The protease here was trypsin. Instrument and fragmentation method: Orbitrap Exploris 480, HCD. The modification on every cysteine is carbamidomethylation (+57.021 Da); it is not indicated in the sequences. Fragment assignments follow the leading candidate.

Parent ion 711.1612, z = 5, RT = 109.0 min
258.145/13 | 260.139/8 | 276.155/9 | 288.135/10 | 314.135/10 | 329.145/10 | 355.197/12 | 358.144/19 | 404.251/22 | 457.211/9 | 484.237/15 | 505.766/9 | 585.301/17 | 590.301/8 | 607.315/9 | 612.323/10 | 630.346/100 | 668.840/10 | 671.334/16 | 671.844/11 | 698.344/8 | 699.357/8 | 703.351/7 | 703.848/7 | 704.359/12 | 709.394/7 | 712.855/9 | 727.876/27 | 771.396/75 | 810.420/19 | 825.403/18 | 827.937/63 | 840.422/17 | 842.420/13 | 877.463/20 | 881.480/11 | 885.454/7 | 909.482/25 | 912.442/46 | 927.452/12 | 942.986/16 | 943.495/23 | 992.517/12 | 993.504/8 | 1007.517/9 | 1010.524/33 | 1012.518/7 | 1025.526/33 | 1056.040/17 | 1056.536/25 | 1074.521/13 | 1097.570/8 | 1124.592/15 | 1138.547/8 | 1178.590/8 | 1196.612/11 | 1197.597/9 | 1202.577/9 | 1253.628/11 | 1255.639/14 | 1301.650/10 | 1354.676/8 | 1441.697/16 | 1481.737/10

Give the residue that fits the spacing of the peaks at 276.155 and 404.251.
It works out to 128.096, which fits lysine (K) (residue mass 128.095).

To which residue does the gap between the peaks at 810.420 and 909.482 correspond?
Between the peaks lies a gap of 99.062, matching valine (V), for which the residue mass is 99.068.

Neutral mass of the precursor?
That works out to 3550.770 Da: (m/z − 1.00728) × 5.

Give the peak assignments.
258.145 y2-H2O
260.139 int. TW-CO
276.155 y2
288.135 int. TW
314.135 int. SPE
355.197 int. PEK
358.144 int. PEM
404.251 y3
457.211 int. PEMV
484.237 int. PEKE
505.766 b9++
585.301 b5
590.301 b10-NH3++
630.346 y5
668.840 b12-H2O++
671.334 y11++
704.359 y18+++
712.855 b13-NH3++
727.876 y12++
771.396 y13++
810.420 b7
825.403 y7-NH3
827.937 y14++
842.420 y7
877.463 y15++
881.480 a8
909.482 b8
942.986 y16++
943.495 y16++ iso1
992.517 b9-H2O
993.504 b9-NH3
1007.517 y17++
1010.524 b9
1056.040 y18++
1056.536 y18++ iso1
1178.590 y21++
1196.612 b10
1253.628 b11
1354.676 b12
1441.697 b13

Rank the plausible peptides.
1. AEEVRPQVTWGTSPEMVISIEDRVPDPEKEK, probability 99%
Probable co-eluting peptide: NVDLGGYIVQFSPESHVGSK, charge 3, m/z 711.69; its peaks: b3 329.145, y8 840.422, y9 927.452, y10 1074.521, y11 1202.577, y12 1301.650